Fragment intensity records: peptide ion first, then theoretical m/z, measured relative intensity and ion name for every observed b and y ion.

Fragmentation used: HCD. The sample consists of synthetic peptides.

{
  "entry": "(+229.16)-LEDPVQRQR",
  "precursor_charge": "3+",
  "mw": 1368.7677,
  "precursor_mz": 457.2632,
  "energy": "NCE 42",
  "ions": [[175.119,0.22,"y1"],[294.172,0.02,"y4++"],[303.178,0.08,"y2"],[343.254,0.15,"b1"],[343.706,0.04,"y5++"],[392.233,1.00,"y6++"],[459.279,0.02,"y3"],[472.297,0.22,"b2"],[514.268,0.01,"y8++"],[587.324,0.66,"b3"],[598.335,0.01,"b8++"],[684.377,0.02,"b4"],[686.406,0.02,"y5"],[783.445,0.02,"b5"]]
}

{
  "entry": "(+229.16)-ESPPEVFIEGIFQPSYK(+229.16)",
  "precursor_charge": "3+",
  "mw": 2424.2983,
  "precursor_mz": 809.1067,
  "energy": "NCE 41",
  "ions": [[359.213,0.13,"b1"],[362.216,0.04,"y4++"],[376.276,0.48,"y1"],[446.245,0.26,"b2"],[539.339,0.22,"y2"],[543.298,0.05,"b3"],[626.371,0.26,"y3"],[723.424,1.00,"y4"],[769.393,0.83,"b5"],[851.482,0.05,"y5"],[868.461,0.96,"b6"],[998.551,0.12,"y6"],[1015.530,0.50,"b7"],[1128.614,0.07,"b8"],[1168.656,0.02,"y8"],[1257.656,0.03,"b9"],[1314.678,0.08,"b10"]]
}

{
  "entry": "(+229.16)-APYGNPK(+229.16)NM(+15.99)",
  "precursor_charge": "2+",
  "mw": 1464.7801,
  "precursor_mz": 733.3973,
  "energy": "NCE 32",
  "ions": [[166.053,0.01,"y1"],[280.096,0.01,"y2"],[301.207,0.87,"b1"],[367.707,0.01,"y4++"],[398.260,0.03,"b2"],[561.323,0.06,"b3"],[583.297,0.17,"y8++"],[593.853,0.16,"b7++"],[618.345,0.06,"b4"],[650.874,0.25,"b8++"],[732.388,0.28,"b5"],[734.407,1.00,"y4"],[848.450,0.03,"y5"],[905.471,0.06,"y6"],[1068.535,0.02,"y7"],[1165.587,0.29,"y8"]]
}

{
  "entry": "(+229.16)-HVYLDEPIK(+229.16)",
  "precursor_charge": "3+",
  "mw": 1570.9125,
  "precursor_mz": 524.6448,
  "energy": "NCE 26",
  "ions": [[233.652,0.02,"b2++"],[245.184,0.03,"y2++"],[293.710,0.89,"y3++"],[315.184,0.22,"b3++"],[358.231,0.02,"y4++"],[367.229,0.11,"b1"],[371.726,0.11,"b4++"],[376.276,0.49,"y1"],[429.240,0.77,"b5++"],[466.298,0.30,"b2"],[489.360,0.30,"y2"],[493.761,0.30,"b6++"],[542.287,0.09,"b7++"],[586.413,1.00,"y3"],[629.361,0.38,"b3"],[715.455,0.09,"y4"],[742.445,0.17,"b4"],[830.482,0.15,"y5"],[857.472,0.26,"b5"],[943.566,0.02,"y6"],[986.514,0.36,"b6"]]
}

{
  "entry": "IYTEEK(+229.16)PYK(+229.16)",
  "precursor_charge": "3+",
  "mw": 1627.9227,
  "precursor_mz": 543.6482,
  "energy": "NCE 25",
  "ions": [[277.155,0.22,"b2"],[318.700,0.21,"y3++"],[376.276,0.21,"y1"],[378.202,0.05,"b3"],[497.276,0.09,"b6++"],[539.339,0.09,"y2"],[561.850,0.16,"y5++"],[626.371,0.19,"y6++"],[636.392,0.89,"y3"],[676.895,1.00,"y7++"],[758.427,0.20,"y8++"],[993.545,0.07,"b6"]]
}

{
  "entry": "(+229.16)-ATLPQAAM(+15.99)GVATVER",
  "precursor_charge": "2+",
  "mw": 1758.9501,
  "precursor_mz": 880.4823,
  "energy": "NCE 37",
  "ions": [[175.119,0.42,"y1"],[301.207,0.46,"b1"],[304.162,0.04,"y2"],[402.255,1.00,"b2"],[504.278,0.04,"y4"],[515.339,0.71,"b3"],[575.315,0.07,"y5"],[612.392,0.03,"b4"],[623.316,0.02,"y12++"],[674.383,0.02,"y6"],[731.405,0.17,"y7"],[740.450,0.14,"b5"],[811.488,0.12,"b6"],[882.525,0.11,"b7"],[949.477,0.01,"y9"],[1020.514,0.01,"y10"],[1086.582,0.01,"b9"],[1148.573,0.01,"y11"],[1245.626,0.05,"y12"],[1459.757,0.01,"y14"]]
}

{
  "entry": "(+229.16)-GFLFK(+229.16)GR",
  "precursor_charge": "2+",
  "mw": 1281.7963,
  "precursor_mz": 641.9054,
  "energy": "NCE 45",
  "ions": [[175.119,0.48,"y1"],[232.140,0.18,"y2"],[287.192,0.61,"b1"],[425.279,0.01,"y5++"],[434.260,1.00,"b2"],[526.339,0.05,"b5++"],[547.344,0.85,"b3"],[554.850,0.04,"b6++"],[589.398,0.08,"y3"],[694.413,0.40,"b4"],[736.467,0.11,"y4"],[849.551,0.10,"y5"],[996.619,0.06,"y6"]]
}

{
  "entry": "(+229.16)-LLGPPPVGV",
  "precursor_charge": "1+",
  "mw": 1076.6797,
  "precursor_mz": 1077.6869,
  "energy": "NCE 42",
  "ions": [[175.108,0.02,"y2"],[274.176,0.03,"y3"],[343.254,1.00,"b1"],[371.229,0.19,"y4"],[456.338,0.44,"b2"],[468.282,0.55,"y5"],[513.360,0.54,"b3"],[565.334,0.06,"y6"],[610.413,0.07,"b4"]]
}

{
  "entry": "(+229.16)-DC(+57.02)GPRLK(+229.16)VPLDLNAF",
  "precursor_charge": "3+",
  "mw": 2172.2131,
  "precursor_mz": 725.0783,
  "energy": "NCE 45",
  "ions": [[166.086,0.80,"y1"],[237.123,0.18,"y2"],[345.197,1.00,"b1"],[408.205,0.11,"b5++"],[505.228,0.15,"b2"],[562.249,0.36,"b3"],[643.376,0.23,"b7++"],[679.916,0.05,"y10++"],[692.910,0.14,"b8++"],[741.437,0.08,"b9++"],[797.979,0.06,"b10++"],[806.493,0.05,"y12++"],[855.492,0.38,"b11++"],[928.487,0.11,"b6"],[969.056,0.03,"b13++"]]
}

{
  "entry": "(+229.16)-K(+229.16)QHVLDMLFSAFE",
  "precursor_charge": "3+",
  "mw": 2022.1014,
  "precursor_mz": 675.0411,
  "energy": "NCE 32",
  "ions": [[148.060,0.17,"y1"],[295.129,0.51,"y2"],[426.776,0.05,"b3++"],[476.311,0.11,"b4++"],[532.853,0.06,"b5++"],[590.366,0.58,"b6++"],[655.886,0.93,"b7++"],[712.428,1.00,"b8++"],[785.963,0.38,"b9++"],[829.479,0.23,"b10++"],[864.997,0.16,"b11++"]]
}

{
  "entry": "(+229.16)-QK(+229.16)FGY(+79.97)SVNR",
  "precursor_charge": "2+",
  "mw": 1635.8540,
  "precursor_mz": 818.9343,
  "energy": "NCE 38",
  "ions": [[175.119,1.00,"y1"],[289.162,0.37,"y2"],[358.229,0.27,"b1"],[388.230,0.10,"y3"],[475.262,0.14,"y4"],[581.807,0.11,"b5++"],[625.323,0.21,"b6++"],[640.323,0.10,"y8++"],[674.857,0.12,"b7++"],[715.487,0.24,"b2"],[731.878,0.36,"b8++"],[775.313,0.25,"y6"],[862.555,0.13,"b3"],[922.382,0.28,"y7"],[1162.606,0.06,"b5"],[1249.638,0.07,"b6"],[1279.640,0.07,"y8"],[1348.707,0.06,"b7"],[1462.750,0.41,"b8"]]
}

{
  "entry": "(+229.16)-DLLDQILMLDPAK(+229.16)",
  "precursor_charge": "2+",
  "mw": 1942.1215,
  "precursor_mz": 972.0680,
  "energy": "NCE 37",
  "ions": [[345.197,0.17,"b1"],[376.276,0.20,"y1"],[447.313,0.04,"y2"],[458.281,0.15,"b2"],[544.366,1.00,"y3"],[571.365,0.11,"b3"],[659.393,0.09,"y4"],[686.392,0.41,"b4"],[772.477,0.05,"y5"],[814.451,0.31,"b5"],[903.517,0.07,"y6"],[927.535,0.22,"b6"],[1016.601,0.07,"y7"],[1040.619,0.18,"b7"],[1129.685,0.02,"y8"],[1171.659,0.09,"b8"],[1257.744,0.03,"y9"],[1284.744,0.04,"b9"],[1372.771,0.02,"y10"],[1399.770,0.14,"b10"]]
}

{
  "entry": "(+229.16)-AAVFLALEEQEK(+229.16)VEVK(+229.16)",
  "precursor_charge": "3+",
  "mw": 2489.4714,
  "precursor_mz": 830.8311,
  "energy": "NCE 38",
  "ions": [[301.207,0.58,"b1"],[372.244,0.94,"b2"],[376.276,1.00,"y1"],[471.313,0.92,"b3"],[475.344,0.27,"y2"],[530.860,0.09,"y5++"],[604.387,0.26,"y3"],[618.381,0.75,"b4"],[659.411,0.11,"y7++"],[703.455,0.26,"y4"],[723.932,0.08,"y8++"],[731.465,0.50,"b5"],[788.453,0.06,"y9++"],[802.502,0.67,"b6"],[844.995,0.05,"y10++"],[880.514,0.10,"y11++"],[894.519,0.10,"b12++"],[915.586,0.16,"b7"],[937.056,0.05,"y12++"],[1008.575,0.08,"b14++"],[1010.590,0.06,"y13++"],[1044.629,0.15,"b8"],[1060.713,0.08,"y5"],[1173.672,0.08,"b9"],[1189.756,0.04,"y6"],[1301.730,0.06,"b10"],[1430.773,0.09,"b11"]]
}

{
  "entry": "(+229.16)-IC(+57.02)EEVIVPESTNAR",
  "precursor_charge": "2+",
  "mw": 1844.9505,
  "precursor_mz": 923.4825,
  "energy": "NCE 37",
  "ions": [[175.119,0.45,"y1"],[246.156,0.12,"y2"],[343.254,0.62,"b1"],[360.199,0.06,"y3"],[461.247,0.07,"y4"],[503.285,0.27,"b2"],[548.279,0.51,"y5"],[632.328,0.28,"b3"],[677.321,0.05,"y6"],[761.370,0.93,"b4"],[774.374,0.72,"y7"],[860.439,1.00,"b5"],[873.442,0.31,"y8"],[973.523,0.76,"b6"],[986.527,0.29,"y9"],[1072.591,0.44,"b7"],[1085.595,0.25,"y10"],[1214.638,0.20,"y11"],[1298.686,0.03,"b9"],[1343.680,0.11,"y12"],[1503.711,0.28,"y13"]]
}